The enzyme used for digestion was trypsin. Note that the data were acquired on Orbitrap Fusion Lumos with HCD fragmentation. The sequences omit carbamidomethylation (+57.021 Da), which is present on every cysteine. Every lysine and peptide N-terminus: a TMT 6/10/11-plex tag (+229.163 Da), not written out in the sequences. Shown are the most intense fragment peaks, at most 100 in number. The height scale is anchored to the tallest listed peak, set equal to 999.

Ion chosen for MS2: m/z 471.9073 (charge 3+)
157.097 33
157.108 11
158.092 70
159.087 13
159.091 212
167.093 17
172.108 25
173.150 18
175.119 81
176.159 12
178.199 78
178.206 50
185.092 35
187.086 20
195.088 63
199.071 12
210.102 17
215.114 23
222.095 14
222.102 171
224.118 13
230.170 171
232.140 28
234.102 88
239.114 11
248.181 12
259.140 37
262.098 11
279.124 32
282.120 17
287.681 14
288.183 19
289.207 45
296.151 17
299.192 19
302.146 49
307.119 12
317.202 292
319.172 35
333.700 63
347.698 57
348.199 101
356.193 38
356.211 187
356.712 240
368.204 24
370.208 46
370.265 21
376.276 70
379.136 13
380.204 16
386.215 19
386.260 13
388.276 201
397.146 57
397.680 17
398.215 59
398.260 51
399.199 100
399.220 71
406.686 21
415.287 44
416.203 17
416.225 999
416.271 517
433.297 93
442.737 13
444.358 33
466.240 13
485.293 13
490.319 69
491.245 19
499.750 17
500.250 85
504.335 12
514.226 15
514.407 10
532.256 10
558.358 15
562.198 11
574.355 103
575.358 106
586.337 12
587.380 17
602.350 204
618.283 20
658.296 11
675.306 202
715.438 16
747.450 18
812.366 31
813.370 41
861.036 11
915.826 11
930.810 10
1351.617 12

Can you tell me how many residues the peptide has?
A total of 11 residues.

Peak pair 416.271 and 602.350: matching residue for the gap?
Gap 186.079: tryptophan (W), residue mass 186.079.

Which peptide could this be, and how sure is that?
1. SVWHGSDPSGR (99%)

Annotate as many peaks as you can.
int(PS-CO) 157.097, y1-H2O 157.108, y1-NH3 158.092, imm(W) 159.091, int(HG-CO) 167.093, y1 175.119, int(PS) 185.092, int(HG) 195.088, y2-NH3 215.114, intact tag 230.170, y2 232.140, int(HGS) 282.120, a1 289.207, y3-NH3 302.146, b1 317.202, y3 319.172, b4++ 370.208, a2 388.276, int(HGSD) 397.146, y8-H2O++ 397.680, y4-H2O 398.215, b2-H2O 398.260, y4-NH3 399.199, y8++ 406.686, y4 416.225, b2 416.271, b7++ 499.750, y5-NH3 514.226, a3 574.355, b3 602.350, y6 618.283, y7 675.306, y8 812.366